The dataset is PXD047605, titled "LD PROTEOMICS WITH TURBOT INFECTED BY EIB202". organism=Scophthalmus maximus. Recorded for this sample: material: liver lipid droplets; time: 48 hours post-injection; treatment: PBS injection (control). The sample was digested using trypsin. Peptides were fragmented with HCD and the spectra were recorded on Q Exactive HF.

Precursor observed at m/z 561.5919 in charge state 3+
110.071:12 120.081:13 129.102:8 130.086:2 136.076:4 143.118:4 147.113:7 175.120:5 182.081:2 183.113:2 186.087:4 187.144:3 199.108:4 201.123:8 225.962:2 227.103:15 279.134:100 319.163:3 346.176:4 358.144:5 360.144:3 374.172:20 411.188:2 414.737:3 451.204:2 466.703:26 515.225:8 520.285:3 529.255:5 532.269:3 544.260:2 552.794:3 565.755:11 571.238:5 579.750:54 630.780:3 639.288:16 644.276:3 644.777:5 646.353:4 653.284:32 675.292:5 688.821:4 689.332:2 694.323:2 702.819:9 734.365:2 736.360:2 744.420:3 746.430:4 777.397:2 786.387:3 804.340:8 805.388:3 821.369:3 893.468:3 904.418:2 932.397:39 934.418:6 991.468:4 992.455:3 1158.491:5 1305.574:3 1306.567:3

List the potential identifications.
GQQHSHEQPEFVPY
Est. probability: 99%

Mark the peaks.
imm H 110.071
imm F 120.081
imm Y 136.076
y_1+ 182.081
b_2+ 186.087
internal PE-CO 199.108
internal PE 227.103
y_2+ 279.134
internal PEF 374.172
b_4+ 451.204
b_8++ 466.703
b_9++ 515.225
b_10-NH3++ 571.238
b_10++ 579.750
b_11-H2O++ 644.276
b_11-NH3++ 644.777
b_11++ 653.284
b_6+ 675.292
b_12++ 702.819
b_7+ 804.340
b_8+ 932.397
b_10+ 1158.491

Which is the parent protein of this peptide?
Cytochrome c oxidase subunit (F2P81_015295, A0A2U9CRS0), residues 49 to 62 (shared; other genes: 1).